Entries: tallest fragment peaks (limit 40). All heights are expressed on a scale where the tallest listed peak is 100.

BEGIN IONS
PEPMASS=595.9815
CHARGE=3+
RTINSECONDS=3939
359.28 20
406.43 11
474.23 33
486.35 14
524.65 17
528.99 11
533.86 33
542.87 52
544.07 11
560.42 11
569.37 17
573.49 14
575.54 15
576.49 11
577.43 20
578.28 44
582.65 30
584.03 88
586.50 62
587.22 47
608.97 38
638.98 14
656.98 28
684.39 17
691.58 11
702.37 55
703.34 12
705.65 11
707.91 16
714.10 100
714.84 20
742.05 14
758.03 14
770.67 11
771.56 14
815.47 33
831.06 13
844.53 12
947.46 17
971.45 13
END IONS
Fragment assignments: 359.28 (y3 +SPR) | 474.23 (y4 +D) | 702.37 (y6 +DL) | 815.47 (y7 +L) | 971.45 (b10) | 486.35 (b10 2+) | 542.87 (b11 2+ +L) | 656.98 (b13 2+ +DL) | 758.03 (b15 2+ +DS) | 569.37 (y5-H2O) | 684.39 (y6-H2O) | 533.86 (b11-H2O 2+) | 587.22 (y5 or y11 2+) | 703.34 (y6 13C)
Top hit: ASTKPQSTGLLDLDSPR - 0.90
Mods: none; Theoretical neutral mass: 1784.9268 Da; Explained intensity: 38%; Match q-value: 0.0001; From protein: ENTH domain-containing protein (A0A8W8LTC0); Measured neutral mass: 1784.923 Da; Residues whose order the peaks leave open: A1-L10, D12-L13, P16-R17

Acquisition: Species sampled: Magallana gigas. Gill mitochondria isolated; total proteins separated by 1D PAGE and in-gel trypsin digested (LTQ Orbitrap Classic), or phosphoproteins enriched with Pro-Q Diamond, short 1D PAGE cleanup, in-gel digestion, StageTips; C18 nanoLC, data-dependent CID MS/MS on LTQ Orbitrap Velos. Sample details: material: gill mitochondria; extract: phosphoprotein-enriched mitochondrial proteins. For digestion, trypsin was used. Ion dissociation was performed by CID. Low-resolution MS/MS; allow 0.5 m/z on fragment masses.